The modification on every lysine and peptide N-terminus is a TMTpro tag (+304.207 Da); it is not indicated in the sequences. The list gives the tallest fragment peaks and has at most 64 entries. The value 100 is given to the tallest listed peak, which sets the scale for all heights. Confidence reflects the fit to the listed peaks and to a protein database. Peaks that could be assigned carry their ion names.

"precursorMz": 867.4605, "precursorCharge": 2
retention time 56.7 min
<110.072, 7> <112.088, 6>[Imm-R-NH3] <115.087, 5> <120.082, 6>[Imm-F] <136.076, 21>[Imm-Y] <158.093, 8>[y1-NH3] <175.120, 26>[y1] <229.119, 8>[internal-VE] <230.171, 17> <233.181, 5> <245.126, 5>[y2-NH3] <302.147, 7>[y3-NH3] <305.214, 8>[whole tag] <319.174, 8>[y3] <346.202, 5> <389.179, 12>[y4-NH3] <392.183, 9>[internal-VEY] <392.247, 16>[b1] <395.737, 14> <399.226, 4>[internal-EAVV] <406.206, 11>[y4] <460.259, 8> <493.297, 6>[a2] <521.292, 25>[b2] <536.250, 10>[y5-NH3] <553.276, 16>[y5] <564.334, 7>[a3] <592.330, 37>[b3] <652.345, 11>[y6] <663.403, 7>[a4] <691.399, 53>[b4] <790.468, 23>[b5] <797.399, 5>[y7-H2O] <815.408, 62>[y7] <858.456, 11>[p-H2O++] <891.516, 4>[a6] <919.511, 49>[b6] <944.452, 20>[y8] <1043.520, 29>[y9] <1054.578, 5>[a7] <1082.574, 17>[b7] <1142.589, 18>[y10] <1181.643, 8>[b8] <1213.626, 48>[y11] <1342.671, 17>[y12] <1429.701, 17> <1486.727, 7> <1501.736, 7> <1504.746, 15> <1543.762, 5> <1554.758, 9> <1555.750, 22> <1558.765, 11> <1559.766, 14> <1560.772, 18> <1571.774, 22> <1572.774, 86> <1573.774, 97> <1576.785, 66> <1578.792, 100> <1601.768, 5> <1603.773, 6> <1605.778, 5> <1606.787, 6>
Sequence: SEAVVEYVFSGSR [very strong]
Precursor error: +6.2 ppm
Intensity explained: 53%
Backbone bonds with an ion: 11 of 12
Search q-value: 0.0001
Neutral mass: 1732.906 Da
Residues the ladder does not order: G11-S12

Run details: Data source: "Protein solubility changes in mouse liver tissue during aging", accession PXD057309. The sample derives from Mus musculus. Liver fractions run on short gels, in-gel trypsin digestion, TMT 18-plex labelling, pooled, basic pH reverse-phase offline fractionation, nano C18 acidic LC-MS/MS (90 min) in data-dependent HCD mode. Digestion: trypsin. MS instrument: Orbitrap Exploris 480 | fragmentation: HCD.